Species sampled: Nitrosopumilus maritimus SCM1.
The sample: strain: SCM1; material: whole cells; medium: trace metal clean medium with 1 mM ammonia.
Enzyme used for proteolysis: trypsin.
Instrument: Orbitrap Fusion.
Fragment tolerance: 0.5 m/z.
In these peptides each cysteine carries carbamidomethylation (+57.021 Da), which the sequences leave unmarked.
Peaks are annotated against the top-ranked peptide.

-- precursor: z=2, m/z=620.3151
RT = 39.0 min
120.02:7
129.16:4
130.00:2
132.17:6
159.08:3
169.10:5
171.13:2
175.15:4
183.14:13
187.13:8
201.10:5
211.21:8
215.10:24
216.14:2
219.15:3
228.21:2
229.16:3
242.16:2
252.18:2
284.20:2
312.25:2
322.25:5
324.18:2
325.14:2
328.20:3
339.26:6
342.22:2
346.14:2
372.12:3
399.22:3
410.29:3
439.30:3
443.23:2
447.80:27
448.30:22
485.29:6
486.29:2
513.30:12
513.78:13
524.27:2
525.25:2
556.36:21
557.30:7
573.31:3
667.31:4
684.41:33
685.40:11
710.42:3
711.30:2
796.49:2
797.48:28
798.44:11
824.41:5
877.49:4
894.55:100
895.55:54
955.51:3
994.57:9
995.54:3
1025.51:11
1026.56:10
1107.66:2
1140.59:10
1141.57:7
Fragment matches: y1 +R = 175.15, y2 +F = 322.25, y3 +Y = 485.29, y5 +QA = 684.41, y6 +L = 797.48, y6^2 = 399.22, y7 +P = 894.55, y7^2 = 447.80, y8 +M = 1025.51, y8^2 = 513.30, y9 +D = 1140.59, b2 +VD = 215.10, b3 +M = 346.14, b4 +P = 443.23, y7-NH3 = 877.49, b3-H2O = 328.20, a2 = 187.13, y4 or b5 = 556.36, imm F = 120.02, y3+i = 486.29, y5+i = 685.40, y6+i = 798.44, y7+i = 895.55, y9+i = 1141.57
Candidate sequences:
1. VDMPLQAYFR (confidence 0.99)
Elemental formula: C57H86N14O15S | Error: +3.1 ppm | Protein: FeS assembly protein SufB (Nmar_0495, A9A1A5) | Stretches of unproven order: Q6-A7